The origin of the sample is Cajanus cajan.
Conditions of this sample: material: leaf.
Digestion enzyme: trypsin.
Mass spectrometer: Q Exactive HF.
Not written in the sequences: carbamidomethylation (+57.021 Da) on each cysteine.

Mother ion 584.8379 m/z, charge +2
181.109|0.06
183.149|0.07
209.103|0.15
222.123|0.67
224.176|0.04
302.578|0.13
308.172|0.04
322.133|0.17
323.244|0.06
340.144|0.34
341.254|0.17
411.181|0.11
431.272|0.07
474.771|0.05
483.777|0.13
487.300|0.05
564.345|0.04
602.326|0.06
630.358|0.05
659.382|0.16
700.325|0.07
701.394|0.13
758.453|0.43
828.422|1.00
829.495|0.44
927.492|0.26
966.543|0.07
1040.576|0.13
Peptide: KLVPEDRPSK
Confidence in the match: 0.99
PTMs: none | Theoretical neutral mass: 1167.6612 Da | Precursor error: +0.1 ppm | Share of listed intensity explained: 34% | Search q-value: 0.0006 | Protein match: Ubiquitin carboxyl-terminal hydrolase (KK1_044075, A0A151QXE0)
What each peak is:
181.109|0.06 = ?
183.149|0.07 = ?
209.103|0.15 = ?
222.123|0.67 = ?
224.176|0.04 = b2-18
302.578|0.13 = ?
308.172|0.04 = ?
322.133|0.17 = ?
323.244|0.06 = b3-18
340.144|0.34 = ?
341.254|0.17 = b3
411.181|0.11 = ?
431.272|0.07 = ?
474.771|0.05 = ?
483.777|0.13 = ?
487.300|0.05 = y4
564.345|0.04 = ?
602.326|0.06 = y5
630.358|0.05 = ?
659.382|0.16 = ?
700.325|0.07 = ?
701.394|0.13 = ?
758.453|0.43 = ?
828.422|1.00 = y7
829.495|0.44 = ?
927.492|0.26 = y8
966.543|0.07 = ?
1040.576|0.13 = y9
Another precursor seems to contribute: AMHAVIDRQK/2 at m/z 584.82, with b3 = 340.144, b4 = 411.181, y3 = 431.272, y5 = 659.382, y6 = 758.453, y7 = 829.495, y8 = 966.543